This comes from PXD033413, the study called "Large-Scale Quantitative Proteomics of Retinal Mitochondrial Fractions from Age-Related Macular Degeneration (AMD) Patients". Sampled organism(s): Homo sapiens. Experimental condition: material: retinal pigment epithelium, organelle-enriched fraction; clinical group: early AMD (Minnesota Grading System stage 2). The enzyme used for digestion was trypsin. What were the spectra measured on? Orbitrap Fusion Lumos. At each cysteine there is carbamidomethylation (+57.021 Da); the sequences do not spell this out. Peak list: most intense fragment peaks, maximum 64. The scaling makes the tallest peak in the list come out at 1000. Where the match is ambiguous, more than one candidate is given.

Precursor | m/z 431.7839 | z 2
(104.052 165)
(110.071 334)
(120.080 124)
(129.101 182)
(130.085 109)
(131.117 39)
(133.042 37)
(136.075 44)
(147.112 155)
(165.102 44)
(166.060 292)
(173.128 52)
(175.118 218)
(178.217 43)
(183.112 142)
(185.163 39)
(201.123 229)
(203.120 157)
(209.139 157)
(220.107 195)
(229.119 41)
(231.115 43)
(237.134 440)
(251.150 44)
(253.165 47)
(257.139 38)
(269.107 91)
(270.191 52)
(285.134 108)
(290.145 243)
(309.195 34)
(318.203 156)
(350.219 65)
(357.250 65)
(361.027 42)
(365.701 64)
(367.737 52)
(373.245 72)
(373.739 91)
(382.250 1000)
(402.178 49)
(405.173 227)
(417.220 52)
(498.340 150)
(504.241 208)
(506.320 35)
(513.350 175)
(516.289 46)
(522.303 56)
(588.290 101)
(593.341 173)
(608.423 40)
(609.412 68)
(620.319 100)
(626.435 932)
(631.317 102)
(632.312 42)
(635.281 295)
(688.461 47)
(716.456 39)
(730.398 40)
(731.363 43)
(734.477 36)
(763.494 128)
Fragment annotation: 110.071: Imm-H; 129.101: y1-H2O; 130.085: y1-NH3; 147.112: y1; 209.139: a2; 237.134: b2; 251.150: internal-HL; 270.191: internal-LR; 350.219: b3; 357.250: y3; 373.739: y6-NH3 2+; 382.250: y6 2+; 506.320: b4; 513.350: y4; 609.412: y5-NH3; 626.435: y5; 688.461: a6; 716.456: b6; 763.494: y6
Potential peptides:
#1 VHLRPLK | secure, 99%
Precursor mass error: -1.9 ppm
Intensity explained: 47%
Bonds covered: 5 of 6
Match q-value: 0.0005
Protein: Mitochondrial inner membrane m-AAA protease component AFG3L2 (AFG3L2, Q9Y4W6)
Location: 489-495
Measured neutral mass: 861.553 Da